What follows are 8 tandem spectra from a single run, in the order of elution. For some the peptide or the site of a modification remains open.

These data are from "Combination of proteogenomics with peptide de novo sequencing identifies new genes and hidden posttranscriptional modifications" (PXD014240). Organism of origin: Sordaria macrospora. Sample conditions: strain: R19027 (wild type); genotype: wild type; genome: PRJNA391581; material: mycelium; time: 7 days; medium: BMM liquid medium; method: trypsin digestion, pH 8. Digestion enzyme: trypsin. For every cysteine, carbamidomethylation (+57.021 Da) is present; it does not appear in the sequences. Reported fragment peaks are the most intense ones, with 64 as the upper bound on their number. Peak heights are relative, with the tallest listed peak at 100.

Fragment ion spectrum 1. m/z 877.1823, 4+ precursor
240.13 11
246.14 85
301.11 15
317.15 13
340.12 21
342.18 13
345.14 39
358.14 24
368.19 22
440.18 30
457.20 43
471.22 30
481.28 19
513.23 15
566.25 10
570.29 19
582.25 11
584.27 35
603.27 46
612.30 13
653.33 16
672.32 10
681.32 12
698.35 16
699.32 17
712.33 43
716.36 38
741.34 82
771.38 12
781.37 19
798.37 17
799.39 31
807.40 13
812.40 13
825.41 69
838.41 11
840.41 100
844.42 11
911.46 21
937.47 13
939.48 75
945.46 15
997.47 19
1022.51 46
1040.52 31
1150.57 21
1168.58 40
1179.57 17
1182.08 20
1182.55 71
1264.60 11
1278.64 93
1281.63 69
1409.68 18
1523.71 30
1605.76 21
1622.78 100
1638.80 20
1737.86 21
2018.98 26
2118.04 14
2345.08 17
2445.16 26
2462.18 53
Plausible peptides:
- SAGEPAAQIGDGQVQNVPAKEGEEVVTQIGDGQVQ - 0.99
Share of listed intensity explained: 45%; Order not fixed by the main ion series: S1-E4, P5-A6, G10-D11, G12-Q15, P18-V25, G30-Q33, V34-Q35
Marked peaks:
240.13 11 unknown
246.14 85 y2
301.11 15 DGQ internal
317.15 13 a4
340.12 21 unknown
342.18 13 VQN internal
345.14 39 b4
358.14 24 GDGQ internal
368.19 22 PAAQ internal
440.18 30 unknown
457.20 43 unknown
471.22 30 unknown
481.28 19 PAAQI internal
513.23 15 b6
566.25 10 b7-H2O
570.29 19 unknown
582.25 11 unknown
584.27 35 b7
603.27 46 y6
612.30 13 PAKEGE internal
653.33 16 unknown
672.32 10 unknown
681.32 12 unknown
698.35 16 y7-H2O
699.32 17 unknown
712.33 43 b8
716.36 38 y7
741.34 82 unknown
771.38 12 unknown
781.37 19 unknown
798.37 17 unknown
799.39 31 unknown
807.40 13 b9-H2O
812.40 13 unknown
825.41 69 b9
838.41 11 unknown
840.41 100 unknown
844.42 11 y8
911.46 21 unknown
937.47 13 unknown
939.48 75 unknown
945.46 15 y9
997.47 19 b11
1022.51 46 unknown
1040.52 31 y20-NH3^2+
1150.57 21 unknown
1168.58 40 unknown
1179.57 17 unknown
1182.08 20 unknown
1182.55 71 unknown
1264.60 11 unknown
1278.64 93 unknown
1281.63 69 unknown
1409.68 18 b15
1523.71 30 b16
1605.76 21 b17-NH3
1622.78 100 b17
1638.80 20 unknown
1737.86 21 unknown
2018.98 26 unknown
2118.04 14 unknown
2345.08 17 b24-H2O
2445.16 26 b25-NH3
2462.18 53 b25

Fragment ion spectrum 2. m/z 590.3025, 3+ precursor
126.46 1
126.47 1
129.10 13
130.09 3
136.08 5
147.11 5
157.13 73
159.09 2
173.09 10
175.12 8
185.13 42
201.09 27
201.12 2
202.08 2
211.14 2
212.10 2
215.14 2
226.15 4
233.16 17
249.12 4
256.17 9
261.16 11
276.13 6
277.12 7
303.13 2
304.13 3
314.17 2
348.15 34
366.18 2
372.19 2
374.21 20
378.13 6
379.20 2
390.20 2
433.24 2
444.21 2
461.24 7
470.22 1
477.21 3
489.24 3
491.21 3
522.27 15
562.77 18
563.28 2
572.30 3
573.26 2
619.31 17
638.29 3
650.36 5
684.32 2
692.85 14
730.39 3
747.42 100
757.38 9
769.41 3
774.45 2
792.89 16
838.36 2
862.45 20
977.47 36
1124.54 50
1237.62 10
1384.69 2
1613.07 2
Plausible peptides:
- ALAEFLFDDPKAM(diox)IR - 0.85
Share of listed intensity explained: 88%; Order not fixed by the main ion series: A1-L2, A12-I14
Marked peaks:
126.46 1 unknown
126.47 1 unknown
129.10 13 unknown
130.09 3 unknown
136.08 5 unknown
147.11 5 unknown
157.13 73 a2
159.09 2 unknown
173.09 10 AE-CO internal
175.12 8 y1
185.13 42 b2
201.09 27 AE internal
201.12 2 unknown
202.08 2 unknown
211.14 2 unknown
212.10 2 unknown
215.14 2 unknown
226.15 4 PK internal
233.16 17 FL-CO internal
249.12 4 EF-CO internal
256.17 9 b3
261.16 11 FL internal
276.13 6 unknown
277.12 7 EF internal
303.13 2 unknown
304.13 3 unknown
314.17 2 unknown
348.15 34 AEF internal
366.18 2 unknown
372.19 2 EFL-H2O internal
374.21 20 y6^2+
378.13 6 FDD internal
379.20 2 unknown
390.20 2 EFL internal
433.24 2 unknown
444.21 2 unknown
461.24 7 LAEF internal
470.22 1 unknown
477.21 3 unknown
489.24 3 y8^2+
491.21 3 LFDD internal
522.27 15 y4
562.77 18 y9^2+
563.28 2 unknown
572.30 3 unknown
573.26 2 unknown
619.31 17 y10^2+
638.29 3 unknown
650.36 5 y5
684.32 2 unknown
692.85 14 y11^2+
730.39 3 y6-NH3
747.42 100 y6
757.38 9 y12^2+
769.41 3 unknown
774.45 2 unknown
792.89 16 y13^2+
838.36 2 unknown
862.45 20 y7
977.47 36 y8
1124.54 50 y9
1237.62 10 y10
1384.69 2 y11
1613.07 2 unknown

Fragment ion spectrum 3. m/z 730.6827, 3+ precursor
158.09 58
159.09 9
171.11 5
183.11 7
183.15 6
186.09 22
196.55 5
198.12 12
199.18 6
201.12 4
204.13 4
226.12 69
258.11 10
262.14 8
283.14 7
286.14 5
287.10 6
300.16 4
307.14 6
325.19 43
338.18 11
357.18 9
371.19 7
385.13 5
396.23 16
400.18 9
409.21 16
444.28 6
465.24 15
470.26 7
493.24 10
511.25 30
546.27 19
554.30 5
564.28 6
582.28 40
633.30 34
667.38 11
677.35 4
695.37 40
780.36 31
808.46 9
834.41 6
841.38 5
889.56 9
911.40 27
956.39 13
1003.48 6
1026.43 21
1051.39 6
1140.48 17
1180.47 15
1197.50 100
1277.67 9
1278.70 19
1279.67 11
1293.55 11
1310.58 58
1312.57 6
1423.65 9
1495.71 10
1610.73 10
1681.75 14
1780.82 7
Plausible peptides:
- NAPQVADAILGNDMFSHFDK - 0.99
Share of listed intensity explained: 71%; Order not fixed by the main ion series: N1-A2, Q4-I9, D19-K20
Marked peaks:
158.09 58 a2
159.09 9 unknown
171.11 5 VA internal
183.11 7 unknown
183.15 6 unknown
186.09 22 b2
196.55 5 unknown
198.12 12 PQ-CO internal
199.18 6 unknown
201.12 4 unknown
204.13 4 unknown
226.12 69 PQ internal
258.11 10 ADA internal
262.14 8 y2
283.14 7 b3
286.14 5 VAD internal
287.10 6 GND internal
300.16 4 DAI internal
307.14 6 unknown
325.19 43 PQV internal
338.18 11 unknown
357.18 9 VADA internal
371.19 7 ADAI internal
385.13 5 unknown
396.23 16 APQV internal
400.18 9 LGND internal
409.21 16 y3
444.28 6 unknown
465.24 15 unknown
470.26 7 unknown
493.24 10 b5-NH3
511.25 30 PQVAD internal
546.27 19 y4
554.30 5 unknown
564.28 6 b6-NH3
582.28 40 PQVADA internal
633.30 34 y5
667.38 11 unknown
677.35 4 unknown
695.37 40 unknown
780.36 31 y6
808.46 9 unknown
834.41 6 unknown
841.38 5 unknown
889.56 9 unknown
911.40 27 y7
956.39 13 unknown
1003.48 6 unknown
1026.43 21 y8
1051.39 6 unknown
1140.48 17 y9
1180.47 15 y10-NH3
1197.50 100 y10
1277.67 9 unknown
1278.70 19 unknown
1279.67 11 unknown
1293.55 11 y11-NH3
1310.58 58 y11
1312.57 6 unknown
1423.65 9 unknown
1495.71 10 unknown
1610.73 10 unknown
1681.75 14 unknown
1780.82 7 unknown

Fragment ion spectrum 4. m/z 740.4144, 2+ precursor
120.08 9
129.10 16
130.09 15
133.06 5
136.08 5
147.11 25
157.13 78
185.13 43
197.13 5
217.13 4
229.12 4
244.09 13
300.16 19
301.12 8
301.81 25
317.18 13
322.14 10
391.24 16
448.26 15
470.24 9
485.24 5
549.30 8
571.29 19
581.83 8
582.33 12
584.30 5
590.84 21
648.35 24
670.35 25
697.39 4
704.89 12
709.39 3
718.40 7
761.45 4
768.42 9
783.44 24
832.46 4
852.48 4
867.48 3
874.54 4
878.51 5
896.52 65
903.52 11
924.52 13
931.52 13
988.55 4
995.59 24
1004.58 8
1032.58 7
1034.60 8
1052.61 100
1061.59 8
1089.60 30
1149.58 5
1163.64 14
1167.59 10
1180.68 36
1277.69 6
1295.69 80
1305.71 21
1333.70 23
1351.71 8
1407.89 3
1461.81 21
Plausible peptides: none found

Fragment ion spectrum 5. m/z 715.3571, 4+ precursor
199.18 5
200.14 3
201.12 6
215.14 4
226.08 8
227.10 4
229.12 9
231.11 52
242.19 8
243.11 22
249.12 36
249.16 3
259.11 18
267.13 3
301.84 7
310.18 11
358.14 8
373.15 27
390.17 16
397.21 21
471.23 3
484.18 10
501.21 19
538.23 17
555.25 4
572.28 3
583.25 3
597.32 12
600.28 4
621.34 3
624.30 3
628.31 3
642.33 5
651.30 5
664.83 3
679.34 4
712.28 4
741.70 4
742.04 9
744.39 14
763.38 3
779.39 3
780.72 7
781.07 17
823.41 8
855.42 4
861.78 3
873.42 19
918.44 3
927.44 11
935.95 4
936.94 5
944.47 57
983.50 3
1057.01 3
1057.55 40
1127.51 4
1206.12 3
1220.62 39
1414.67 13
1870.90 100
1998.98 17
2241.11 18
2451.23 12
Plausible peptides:
- EFNQVEIKPEMVGHYLAEFSISYK - 0.99
Share of listed intensity explained: 73%; Order not fixed by the main ion series: E1-N3, E6-I7, P9-V12, S20-I21, Y23-K24
Marked peaks:
199.18 5 unknown
200.14 3 unknown
201.12 6 SI internal
215.14 4 unknown
226.08 8 unknown
227.10 4 PE internal
229.12 9 VE internal
231.11 52 unknown
242.19 8 IK internal
243.11 22 NQ internal
249.12 36 a2
249.16 3 unknown
259.11 18 b2-H2O
267.13 3 unknown
301.84 7 unknown
310.18 11 y2
358.14 8 unknown
373.15 27 b3-H2O
390.17 16 FNQ internal
397.21 21 y3
471.23 3 unknown
484.18 10 unknown
501.21 19 b4-H2O
538.23 17 unknown
555.25 4 unknown
572.28 3 unknown
583.25 3 unknown
597.32 12 y5
600.28 4 b5-H2O
621.34 3 unknown
624.30 3 y16^3+
628.31 3 unknown
642.33 5 unknown
651.30 5 unknown
664.83 3 unknown
679.34 4 y11^2+
712.28 4 unknown
741.70 4 unknown
742.04 9 unknown
744.39 14 y6
763.38 3 unknown
779.39 3 unknown
780.72 7 y20^3+
781.07 17 unknown
823.41 8 y21^3+
855.42 4 y7-H2O
861.78 3 unknown
873.42 19 y7
918.44 3 unknown
927.44 11 y8-NH3
935.95 4 y16^2+
936.94 5 unknown
944.47 57 y8
983.50 3 unknown
1057.01 3 unknown
1057.55 40 y9
1127.51 4 unknown
1206.12 3 unknown
1220.62 39 y10
1414.67 13 y12
1870.90 100 y16
1998.98 17 y17
2241.11 18 y19
2451.23 12 y21-NH3

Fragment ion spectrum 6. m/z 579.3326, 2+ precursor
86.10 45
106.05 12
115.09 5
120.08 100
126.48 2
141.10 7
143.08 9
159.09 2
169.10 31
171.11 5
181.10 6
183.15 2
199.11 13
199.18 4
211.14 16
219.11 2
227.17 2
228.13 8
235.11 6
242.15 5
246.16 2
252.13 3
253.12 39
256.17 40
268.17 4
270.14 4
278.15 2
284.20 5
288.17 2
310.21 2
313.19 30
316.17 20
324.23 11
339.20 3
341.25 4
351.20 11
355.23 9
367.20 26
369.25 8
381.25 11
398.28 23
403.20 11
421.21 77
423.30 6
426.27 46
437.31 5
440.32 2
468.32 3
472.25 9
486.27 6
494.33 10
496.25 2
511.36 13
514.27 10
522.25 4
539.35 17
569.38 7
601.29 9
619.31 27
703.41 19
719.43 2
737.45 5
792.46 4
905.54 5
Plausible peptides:
- AALLGIPTPAFS - 0.99
Share of listed intensity explained: 81%; Order not fixed by the main ion series: P9-A10
Marked peaks:
86.10 45 imm L/I
106.05 12 y1
115.09 5 a2
120.08 100 imm F
126.48 2 unknown
141.10 7 PA-CO internal
143.08 9 b2
159.09 2 unknown
169.10 31 PA internal
171.11 5 LG internal
181.10 6 PT-H2O internal
183.15 2 IP-CO internal
199.11 13 PT internal
199.18 4 LL-CO internal
211.14 16 IP internal
219.11 2 AF internal
227.17 2 LL internal
228.13 8 unknown
235.11 6 y2-H2O
242.15 5 unknown
246.16 2 unknown
252.13 3 TPA-H2O internal
253.12 39 y2
256.17 40 b3
268.17 4 GIP internal
270.14 4 TPA internal
278.15 2 unknown
284.20 5 LLG internal
288.17 2 unknown
310.21 2 unknown
313.19 30 unknown
316.17 20 PAF internal
324.23 11 unknown
339.20 3 unknown
341.25 4 a4
351.20 11 unknown
355.23 9 ALLG internal
367.20 26 PTPA internal
369.25 8 b4
381.25 11 LGIP internal
398.28 23 a5
403.20 11 y4-H2O
421.21 77 y4
423.30 6 unknown
426.27 46 b5
437.31 5 unknown
440.32 2 unknown
468.32 3 unknown
472.25 9 unknown
486.27 6 unknown
494.33 10 unknown
496.25 2 unknown
511.36 13 a6
514.27 10 PTPAF internal
522.25 4 y5
539.35 17 b6
569.38 7 unknown
601.29 9 y6-H2O
619.31 27 y6
703.41 19 unknown
719.43 2 unknown
737.45 5 b8
792.46 4 unknown
905.54 5 b10

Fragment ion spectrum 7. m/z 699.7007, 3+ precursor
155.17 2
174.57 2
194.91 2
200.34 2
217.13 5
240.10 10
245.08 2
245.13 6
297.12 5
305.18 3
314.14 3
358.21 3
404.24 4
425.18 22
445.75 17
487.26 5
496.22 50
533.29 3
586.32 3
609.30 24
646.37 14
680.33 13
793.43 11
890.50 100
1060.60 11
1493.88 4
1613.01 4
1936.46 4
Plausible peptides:
- (pyro)-EQGQALADELGIPFLEVSAK - 0.75
Marked peaks:
155.17 2 unknown
174.57 2 unknown
194.91 2 unknown
200.34 2 unknown
217.13 5 PF-CO internal
240.10 10 b2
245.08 2 DE internal
245.13 6 PF internal
297.12 5 b3
305.18 3 y3
314.14 3 QGQ internal
358.21 3 IPF internal
404.24 4 y4
425.18 22 b4
445.75 17 y8^2+
487.26 5 PFLE internal
496.22 50 b5
533.29 3 y5
586.32 3 PFLEV internal
609.30 24 b6
646.37 14 y6
680.33 13 b7
793.43 11 y7
890.50 100 y8
1060.60 11 y10
1493.88 4 unknown
1613.01 4 unknown
1936.46 4 unknown

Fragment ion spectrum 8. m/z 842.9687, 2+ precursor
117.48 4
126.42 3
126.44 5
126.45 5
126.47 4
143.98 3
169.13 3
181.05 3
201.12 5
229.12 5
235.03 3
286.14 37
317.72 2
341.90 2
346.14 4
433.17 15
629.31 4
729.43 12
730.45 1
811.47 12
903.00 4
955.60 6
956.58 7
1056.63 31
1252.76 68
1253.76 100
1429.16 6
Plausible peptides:
- DLGM(ox)PVTLIAEAVLAR - 0.90
Share of listed intensity explained: 79%; Order not fixed by the main ion series: D1-L2, P5-V6, A10-R16
Marked peaks:
117.48 4 unknown
126.42 3 unknown
126.44 5 unknown
126.45 5 unknown
126.47 4 unknown
143.98 3 unknown
169.13 3 unknown
181.05 3 unknown
201.12 5 a2
229.12 5 b2
235.03 3 unknown
286.14 37 b3
317.72 2 unknown
341.90 2 unknown
346.14 4 unknown
433.17 15 b4
629.31 4 unknown
729.43 12 y7
730.45 1 unknown
811.47 12 unknown
903.00 4 unknown
955.60 6 y9
956.58 7 unknown
1056.63 31 y10
1252.76 68 y12
1253.76 100 y12 isotope
1429.16 6 unknown